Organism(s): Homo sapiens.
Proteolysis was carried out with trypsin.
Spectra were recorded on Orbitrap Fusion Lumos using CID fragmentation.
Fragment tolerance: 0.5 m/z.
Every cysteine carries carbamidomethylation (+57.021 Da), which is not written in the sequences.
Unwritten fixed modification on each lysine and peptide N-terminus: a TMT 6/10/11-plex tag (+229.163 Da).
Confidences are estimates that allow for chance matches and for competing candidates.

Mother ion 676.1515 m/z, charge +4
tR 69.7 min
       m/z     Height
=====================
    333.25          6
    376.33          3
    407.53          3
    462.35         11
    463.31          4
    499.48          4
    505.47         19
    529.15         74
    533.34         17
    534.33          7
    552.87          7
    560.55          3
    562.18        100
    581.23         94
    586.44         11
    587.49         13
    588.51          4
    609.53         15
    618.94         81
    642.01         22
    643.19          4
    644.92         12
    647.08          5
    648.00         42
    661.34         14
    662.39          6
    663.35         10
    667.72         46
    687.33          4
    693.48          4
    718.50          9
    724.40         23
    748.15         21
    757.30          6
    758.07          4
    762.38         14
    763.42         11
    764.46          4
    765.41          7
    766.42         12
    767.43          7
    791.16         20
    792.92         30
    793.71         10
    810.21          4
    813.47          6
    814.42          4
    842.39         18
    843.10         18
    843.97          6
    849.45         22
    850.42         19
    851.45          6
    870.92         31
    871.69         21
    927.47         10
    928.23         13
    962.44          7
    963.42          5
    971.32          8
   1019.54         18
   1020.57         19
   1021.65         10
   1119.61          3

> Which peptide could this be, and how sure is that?
1. KKEPLTQAVGLSTQAEGTR - high

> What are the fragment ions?
- y3, 333.25
- y4, 462.35
- y4 iso1, 463.31
- y5, 533.34
- y5 iso1, 534.33
- b9+++, 562.18
- b1, 587.49
- b1 iso1, 588.51
- y6, 661.34
- y6 iso1, 662.39
- y7, 762.38
- y15++, 766.42
- b9++, 842.39
- y8, 849.45
- b10++, 870.92
- b11++, 927.47
- y9, 962.44
- y9 iso1, 963.42
- y10, 1019.54

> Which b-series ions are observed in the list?
b1, b9, b10 and b11.

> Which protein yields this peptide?
Nucleoporin NUP188 (NUP188, Q5SRE5), residues 1627 to 1645.

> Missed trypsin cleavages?
2 found, after K1 and K2.